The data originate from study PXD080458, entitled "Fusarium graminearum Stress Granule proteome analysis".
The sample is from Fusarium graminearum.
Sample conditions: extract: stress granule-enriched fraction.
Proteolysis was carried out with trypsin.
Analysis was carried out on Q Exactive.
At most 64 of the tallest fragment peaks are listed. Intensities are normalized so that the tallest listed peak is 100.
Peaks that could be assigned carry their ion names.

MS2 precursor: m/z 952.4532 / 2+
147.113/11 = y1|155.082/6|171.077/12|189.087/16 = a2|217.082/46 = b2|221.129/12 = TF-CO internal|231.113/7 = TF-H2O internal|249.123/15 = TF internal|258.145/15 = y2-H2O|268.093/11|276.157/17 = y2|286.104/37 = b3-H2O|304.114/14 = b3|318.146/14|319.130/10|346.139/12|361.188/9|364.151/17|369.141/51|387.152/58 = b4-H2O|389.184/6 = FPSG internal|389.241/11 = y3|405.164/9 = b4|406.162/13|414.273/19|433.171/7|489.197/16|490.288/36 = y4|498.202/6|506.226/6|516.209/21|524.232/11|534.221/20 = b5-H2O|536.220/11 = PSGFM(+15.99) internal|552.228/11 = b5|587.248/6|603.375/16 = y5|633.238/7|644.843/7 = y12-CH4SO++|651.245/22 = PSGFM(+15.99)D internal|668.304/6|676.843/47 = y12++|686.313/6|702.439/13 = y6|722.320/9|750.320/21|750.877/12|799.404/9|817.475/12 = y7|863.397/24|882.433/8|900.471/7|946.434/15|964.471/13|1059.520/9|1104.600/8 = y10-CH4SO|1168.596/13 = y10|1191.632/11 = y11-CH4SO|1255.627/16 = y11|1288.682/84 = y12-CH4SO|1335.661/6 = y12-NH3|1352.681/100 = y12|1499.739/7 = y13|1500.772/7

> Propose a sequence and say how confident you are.
TDSTFPSGFM(+15.99)DVITIEK
Chance of being right: 99%

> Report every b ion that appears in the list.
b2, b3, b4 and b5.

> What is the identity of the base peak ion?
m/z 1352.681 = y12; the last 12 residues (PSGFMDVITIEK), charge 1+.

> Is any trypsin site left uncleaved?
There are none.

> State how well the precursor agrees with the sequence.
Since the calculated m/z is 952.4533, the error works out to -0.1 ppm.